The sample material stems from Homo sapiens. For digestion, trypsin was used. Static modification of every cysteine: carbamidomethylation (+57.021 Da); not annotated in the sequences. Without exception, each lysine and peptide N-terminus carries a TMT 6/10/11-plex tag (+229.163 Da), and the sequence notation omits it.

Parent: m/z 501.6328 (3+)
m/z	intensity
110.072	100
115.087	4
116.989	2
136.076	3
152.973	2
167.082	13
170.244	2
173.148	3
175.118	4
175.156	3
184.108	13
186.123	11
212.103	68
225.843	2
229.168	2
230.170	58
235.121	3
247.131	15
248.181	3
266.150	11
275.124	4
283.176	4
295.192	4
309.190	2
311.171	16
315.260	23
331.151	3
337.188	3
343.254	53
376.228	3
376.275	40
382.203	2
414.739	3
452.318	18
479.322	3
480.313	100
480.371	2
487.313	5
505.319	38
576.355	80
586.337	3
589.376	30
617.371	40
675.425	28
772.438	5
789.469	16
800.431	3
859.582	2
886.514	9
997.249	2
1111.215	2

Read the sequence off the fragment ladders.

The precursor at m/z 501.6328 with charge 3+ has a neutral mass of 1501.877 Da.

Here is the y series, read from the C-terminus and starting from water plus a proton (19.018):
y1 376.275: +357.257 = K(+229.16)
y2 505.319: +129.044 = E
y3 576.355: +71.036 = A
y4 675.425: +99.070 = V
y5 789.469: +114.044 = N
y6 886.514: +97.045 = P
MH+ exceeds the last y ion by 616.37, corresponding to a gap that this step does not resolve

b ions, from the N-terminus, starting at a proton (1.007):
b1 343.254: +342.247 = L/I with the terminal +229.16
b2 480.313: +137.059 = H
b3 617.371: +137.058 = H

The matching sequence is IHHPNVAEK, which has a calculated mass of 1501.877 Da. The masses do not tell L from I, so that choice is not read from the ladders.

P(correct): 99%
Ions assigned:
Imm-H	110.072
int PN-CO	184.108
int PN	212.103
tag ion	230.170
int HP	235.121
int HH-CO	247.131
int HH	275.124
b(3)++	309.190
int PNV	311.171
a(1)	315.260
b(1)	343.254
y(1)	376.275
b(5)++	414.739
a(2)	452.318
b(2)	480.313
y(2)-H2O	487.313
y(2)	505.319
y(3)	576.355
a(3)	589.376
b(3)	617.371
y(4)	675.425
y(5)-NH3	772.438
y(5)	789.469
y(6)	886.514